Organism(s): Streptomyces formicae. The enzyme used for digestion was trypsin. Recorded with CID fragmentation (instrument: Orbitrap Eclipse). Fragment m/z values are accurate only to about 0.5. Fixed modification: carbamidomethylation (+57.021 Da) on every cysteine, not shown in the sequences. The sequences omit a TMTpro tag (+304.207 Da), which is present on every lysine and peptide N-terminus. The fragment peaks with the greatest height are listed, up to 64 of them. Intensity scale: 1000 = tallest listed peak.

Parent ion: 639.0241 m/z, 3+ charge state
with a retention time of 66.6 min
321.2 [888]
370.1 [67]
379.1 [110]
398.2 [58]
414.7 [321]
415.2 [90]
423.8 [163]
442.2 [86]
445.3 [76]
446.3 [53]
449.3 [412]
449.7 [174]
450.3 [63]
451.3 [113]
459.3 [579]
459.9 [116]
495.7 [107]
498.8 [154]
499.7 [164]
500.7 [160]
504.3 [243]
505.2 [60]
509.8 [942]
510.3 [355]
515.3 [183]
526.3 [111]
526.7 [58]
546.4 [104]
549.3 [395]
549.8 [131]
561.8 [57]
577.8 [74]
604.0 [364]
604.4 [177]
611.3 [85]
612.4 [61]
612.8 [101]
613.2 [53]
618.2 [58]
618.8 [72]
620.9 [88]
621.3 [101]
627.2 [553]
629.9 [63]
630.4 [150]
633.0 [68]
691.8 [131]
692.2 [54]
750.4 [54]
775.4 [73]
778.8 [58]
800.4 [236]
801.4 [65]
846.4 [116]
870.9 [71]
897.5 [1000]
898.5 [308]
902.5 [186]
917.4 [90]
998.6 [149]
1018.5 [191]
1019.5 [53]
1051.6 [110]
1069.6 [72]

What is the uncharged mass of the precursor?
1914.050 Da, the result of (m/z minus 1.00728) times 3.

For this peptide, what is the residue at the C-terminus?
Arginine, symbol R.

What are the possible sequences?
AQPSSAATPGLDVGALR
Reliability: near certain, 99%

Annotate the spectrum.
y4-H2O 398.2
y9(2+) 449.3
b7(2+) 459.3
y10(2+) 499.7
b2 504.3
b2 isotope 505.2
b8(2+) 509.8
y5 515.3
y11-H2O(2+) 526.3
b9-H2O(2+) 549.3
y12-H2O(2+) 561.8
b10-H2O(2+) 577.8
y6 630.4
precursor-H2O(3+) 633.0
b13(2+) 750.4
b5 775.4
b14(2+) 778.8
y8 800.4
y8 isotope 801.4
b6 846.4
b16(2+) 870.9
y9 897.5
y9 isotope 898.5
b7 917.4
y10 998.6
b8 1018.5
b8 isotope 1019.5
y11-H2O 1051.6
y11 1069.6

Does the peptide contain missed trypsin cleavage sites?
Zero missed sites.

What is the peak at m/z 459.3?
The signal at m/z 459.3 corresponds to b7(2+), namely the first 7 residues (AQPSSAA), charge 2+.

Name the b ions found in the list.
b2, b5, b6, b7, b8, b13, b14 and b16.